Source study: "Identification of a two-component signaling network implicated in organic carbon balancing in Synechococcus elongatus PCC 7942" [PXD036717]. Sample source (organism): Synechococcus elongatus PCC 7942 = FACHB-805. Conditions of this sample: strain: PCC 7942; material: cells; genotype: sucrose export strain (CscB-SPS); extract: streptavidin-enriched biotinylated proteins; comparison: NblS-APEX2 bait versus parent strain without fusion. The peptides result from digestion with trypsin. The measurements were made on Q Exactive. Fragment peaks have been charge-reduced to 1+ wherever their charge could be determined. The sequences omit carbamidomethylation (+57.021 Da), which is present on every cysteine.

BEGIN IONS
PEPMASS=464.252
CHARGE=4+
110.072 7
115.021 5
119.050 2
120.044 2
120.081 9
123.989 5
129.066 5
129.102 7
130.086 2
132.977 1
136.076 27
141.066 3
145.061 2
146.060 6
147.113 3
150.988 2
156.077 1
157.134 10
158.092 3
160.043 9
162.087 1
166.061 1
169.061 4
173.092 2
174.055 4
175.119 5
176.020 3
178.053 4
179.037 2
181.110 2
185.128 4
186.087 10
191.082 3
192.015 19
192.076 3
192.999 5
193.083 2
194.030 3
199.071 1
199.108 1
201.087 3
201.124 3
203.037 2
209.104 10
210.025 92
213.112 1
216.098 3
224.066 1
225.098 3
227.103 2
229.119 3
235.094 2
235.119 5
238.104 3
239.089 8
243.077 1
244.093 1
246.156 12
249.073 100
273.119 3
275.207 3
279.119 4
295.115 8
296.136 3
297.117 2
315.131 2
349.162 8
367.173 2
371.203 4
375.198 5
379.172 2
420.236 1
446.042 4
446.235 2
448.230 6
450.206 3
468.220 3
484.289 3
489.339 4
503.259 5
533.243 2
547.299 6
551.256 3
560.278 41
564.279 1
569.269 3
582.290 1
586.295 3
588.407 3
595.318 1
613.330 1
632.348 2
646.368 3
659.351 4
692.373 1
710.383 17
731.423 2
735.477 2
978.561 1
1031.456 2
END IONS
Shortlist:
- LAPHNVVVEGQPELSHK: 0.90
PTMs: none
Theoretical neutral mass: 1852.9795 Da
Share of listed intensity explained: 12%
Backbone bonds with an ion: 9 of 16
Protein: Plastocyanin (petE, P55020)
Residues: 70-86
Measured neutral mass: 1852.979 Da
Fragment ions: 110.072: H immonium; 129.102: y1-H2O; 130.086: y1-NH3; 147.113: y1; 157.134: a2; 185.128: b2; 371.203: y3; 375.198: y10+++; 448.230: y8++; 484.289: y4; 595.318: y5-H2O; 613.330: y5; 632.348: b6; 692.373: y6-H2O; 710.383: y6; 731.423: b7